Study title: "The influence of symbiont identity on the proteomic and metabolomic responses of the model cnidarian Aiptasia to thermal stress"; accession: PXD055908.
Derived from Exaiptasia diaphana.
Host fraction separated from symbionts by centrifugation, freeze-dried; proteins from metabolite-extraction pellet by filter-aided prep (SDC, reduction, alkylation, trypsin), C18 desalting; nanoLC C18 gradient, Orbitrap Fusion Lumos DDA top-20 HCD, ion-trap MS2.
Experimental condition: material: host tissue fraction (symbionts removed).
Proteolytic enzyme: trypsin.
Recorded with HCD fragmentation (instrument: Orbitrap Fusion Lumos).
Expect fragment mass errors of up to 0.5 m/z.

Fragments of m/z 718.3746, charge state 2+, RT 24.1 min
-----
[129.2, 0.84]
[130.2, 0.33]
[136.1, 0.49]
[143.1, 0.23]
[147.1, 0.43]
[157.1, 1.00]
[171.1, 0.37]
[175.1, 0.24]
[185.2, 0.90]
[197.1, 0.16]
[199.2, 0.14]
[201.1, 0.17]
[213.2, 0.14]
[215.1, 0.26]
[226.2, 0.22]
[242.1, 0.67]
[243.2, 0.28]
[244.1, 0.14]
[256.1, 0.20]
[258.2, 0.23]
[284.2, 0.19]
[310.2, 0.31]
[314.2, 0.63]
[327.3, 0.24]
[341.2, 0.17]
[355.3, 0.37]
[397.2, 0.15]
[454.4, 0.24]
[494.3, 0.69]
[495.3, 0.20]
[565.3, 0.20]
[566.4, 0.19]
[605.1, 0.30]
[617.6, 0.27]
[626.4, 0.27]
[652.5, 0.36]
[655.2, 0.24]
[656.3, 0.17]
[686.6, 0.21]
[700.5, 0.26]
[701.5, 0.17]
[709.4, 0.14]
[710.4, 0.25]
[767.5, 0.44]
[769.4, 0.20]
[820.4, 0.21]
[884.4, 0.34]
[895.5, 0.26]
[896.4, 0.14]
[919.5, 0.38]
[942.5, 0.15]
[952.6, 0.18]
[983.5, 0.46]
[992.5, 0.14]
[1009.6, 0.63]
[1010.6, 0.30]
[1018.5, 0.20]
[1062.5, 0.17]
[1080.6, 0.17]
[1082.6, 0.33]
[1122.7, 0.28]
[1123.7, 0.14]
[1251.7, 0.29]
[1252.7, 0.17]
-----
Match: AIEINKDSAPSYK
Match confidence: very high, 99%
Modified residues: none
Bonds covered: 11 of 12
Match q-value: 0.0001
Measured neutral mass: 1434.735 Da
Ion assignments: [(129.2, "y1-H2O"), (136.1, "Y immonium"), (147.1, "y1"), (157.1, "a2"), (185.2, "b2"), (310.2, "y2"), (314.2, "b3"), (397.2, "y3"), (494.3, "y4"), (495.3, "y4 M+1"), (565.3, "y5"), (617.6, "y11-H2O++"), (626.4, "y11++"), (652.5, "y6"), (709.4, "precursor-H2O++"), (767.5, "y7"), (895.5, "y8"), (896.4, "y8 M+1"), (942.5, "b9"), (992.5, "y9-NH3"), (1009.6, "y9"), (1010.6, "y9 M+1"), (1122.7, "y10"), (1123.7, "y10 M+1"), (1251.7, "y11"), (1252.7, "y11 M+1")]